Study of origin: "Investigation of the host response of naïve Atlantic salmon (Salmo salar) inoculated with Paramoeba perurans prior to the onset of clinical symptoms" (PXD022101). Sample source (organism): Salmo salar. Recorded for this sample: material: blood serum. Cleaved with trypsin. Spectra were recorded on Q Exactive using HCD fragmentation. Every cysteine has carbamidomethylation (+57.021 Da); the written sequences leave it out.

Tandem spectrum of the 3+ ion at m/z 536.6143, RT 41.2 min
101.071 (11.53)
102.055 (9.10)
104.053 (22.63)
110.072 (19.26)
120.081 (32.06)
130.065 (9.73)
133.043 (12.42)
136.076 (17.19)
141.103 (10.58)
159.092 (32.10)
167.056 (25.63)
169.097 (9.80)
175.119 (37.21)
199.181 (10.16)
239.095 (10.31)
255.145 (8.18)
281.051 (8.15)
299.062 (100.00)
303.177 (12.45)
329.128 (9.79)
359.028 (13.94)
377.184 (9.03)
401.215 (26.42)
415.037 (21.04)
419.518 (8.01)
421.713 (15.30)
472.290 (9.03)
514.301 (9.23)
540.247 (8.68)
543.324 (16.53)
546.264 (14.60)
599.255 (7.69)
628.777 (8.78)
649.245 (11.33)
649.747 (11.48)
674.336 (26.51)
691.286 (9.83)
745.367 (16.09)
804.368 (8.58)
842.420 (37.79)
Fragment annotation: y1 +R = 175.119, y3 +PE = 401.215, y4 +L = 514.301, y5 +C = 674.336, y6 +A = 745.367, y7 +P = 842.420, y7++ = 421.713, b3 +FTQ = 377.184, b4 +Y = 540.247, int. PAC = 329.128, imm Q = 101.071, imm E = 102.055, imm F = 120.081, imm C(cam) = 133.043, imm Y = 136.076
Rank 1: FTQYILPACLPER, very strong
Modifications: only the fixed ones | Chemical formula: C74H114N18O20S | Precursor error: +2.1 ppm | Cleavages seen: 8 of 12 | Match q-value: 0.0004 | From protein: coagulation factor Xa (f10, A0A1S3MXE9) | Taxon: Salmo salar | Observed mass: 1606.821 Da